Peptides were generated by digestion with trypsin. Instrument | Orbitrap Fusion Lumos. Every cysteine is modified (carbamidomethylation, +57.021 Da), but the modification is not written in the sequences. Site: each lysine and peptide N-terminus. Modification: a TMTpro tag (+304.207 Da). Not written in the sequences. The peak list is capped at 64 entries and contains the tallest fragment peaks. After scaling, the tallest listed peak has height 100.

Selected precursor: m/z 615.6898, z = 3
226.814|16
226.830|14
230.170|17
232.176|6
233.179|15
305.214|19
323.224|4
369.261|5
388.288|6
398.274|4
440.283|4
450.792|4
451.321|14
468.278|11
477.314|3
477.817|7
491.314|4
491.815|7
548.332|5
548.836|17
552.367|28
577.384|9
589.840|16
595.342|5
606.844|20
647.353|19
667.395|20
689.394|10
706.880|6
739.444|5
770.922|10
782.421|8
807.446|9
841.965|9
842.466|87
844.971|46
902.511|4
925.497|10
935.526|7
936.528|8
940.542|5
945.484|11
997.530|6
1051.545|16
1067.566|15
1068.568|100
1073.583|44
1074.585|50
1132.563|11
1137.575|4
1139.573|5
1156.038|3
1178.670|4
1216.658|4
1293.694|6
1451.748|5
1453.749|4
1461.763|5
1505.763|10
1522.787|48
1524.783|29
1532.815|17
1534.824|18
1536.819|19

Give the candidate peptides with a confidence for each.
YKYDDTK
Confidence: 99%
Also possible: none close

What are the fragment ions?
tag ion = 305.214, a1 = 440.283, b2^2+ = 450.792, y1 = 451.321, b1 = 468.278, y2 = 552.367, b4^2+ = 589.840, b5^2+ = 647.353, y3 = 667.395, y6^2+ = 689.394, y4 = 782.421, y5 = 945.484, b4 = 1178.670, b5 = 1293.694

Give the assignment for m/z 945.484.
You are looking at y5 at m/z 945.484, which corresponds to the last 5 residues (YDDTK), charge 1+.

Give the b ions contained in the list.
b1, b2, b4 and b5.

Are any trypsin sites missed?
1, on the C-terminal side of K2.